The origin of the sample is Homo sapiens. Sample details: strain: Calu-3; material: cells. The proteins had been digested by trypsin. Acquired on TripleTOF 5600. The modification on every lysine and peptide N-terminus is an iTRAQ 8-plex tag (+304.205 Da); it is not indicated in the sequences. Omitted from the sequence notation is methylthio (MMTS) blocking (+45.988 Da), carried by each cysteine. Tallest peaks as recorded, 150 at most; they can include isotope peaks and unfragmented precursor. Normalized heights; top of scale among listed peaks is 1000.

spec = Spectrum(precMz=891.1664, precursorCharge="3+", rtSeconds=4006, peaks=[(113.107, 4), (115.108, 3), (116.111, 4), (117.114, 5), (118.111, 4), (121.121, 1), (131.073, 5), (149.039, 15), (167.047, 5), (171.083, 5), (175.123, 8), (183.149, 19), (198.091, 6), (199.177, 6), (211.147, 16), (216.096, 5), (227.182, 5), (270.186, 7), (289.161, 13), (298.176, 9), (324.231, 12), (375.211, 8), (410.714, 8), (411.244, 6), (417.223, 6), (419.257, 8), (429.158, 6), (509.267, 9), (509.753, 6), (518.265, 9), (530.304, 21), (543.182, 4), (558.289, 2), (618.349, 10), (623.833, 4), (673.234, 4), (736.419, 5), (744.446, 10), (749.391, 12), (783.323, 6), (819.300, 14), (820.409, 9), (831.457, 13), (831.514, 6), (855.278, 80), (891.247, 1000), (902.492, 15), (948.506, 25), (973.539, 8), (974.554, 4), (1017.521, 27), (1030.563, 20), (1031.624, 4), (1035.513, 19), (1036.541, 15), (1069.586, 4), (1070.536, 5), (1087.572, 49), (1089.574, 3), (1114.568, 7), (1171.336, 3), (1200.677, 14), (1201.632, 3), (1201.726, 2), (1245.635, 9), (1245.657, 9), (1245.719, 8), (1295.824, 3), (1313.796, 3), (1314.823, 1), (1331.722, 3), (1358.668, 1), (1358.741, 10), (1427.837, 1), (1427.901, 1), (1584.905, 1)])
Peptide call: NAQMAQSPILLLGGAASTLLQNR - firm
Modified residues: only the fixed ones | Precursor error: -0.7 ppm | From protein: 2-hydroxyacyl-CoA lyase 2 (ILVBL, A1L0T0) | Neutral mass: 2670.477 Da
Ion assignments: 113.107 = reporter; 115.108 = reporter; 116.111 = reporter; 117.114 = reporter; 118.111 = reporter; 121.121 = reporter; 216.096 = int(QS); 289.161 = y2; 298.176 = int(SPI); 417.223 = y3; 419.257 = b1; 530.304 = y4; 618.349 = b3; 744.446 = y6; 749.391 = b4; 831.457 = y7; 902.492 = y8; 948.506 = b6; 973.539 = y9; 1017.521 = b7-H2O; 1030.563 = y10; 1035.513 = b7; 1069.586 = y11-H2O; 1087.572 = y11; 1114.568 = b8-H2O; 1200.677 = y12; 1245.657 = b9; 1358.741 = b10; 1584.905 = b12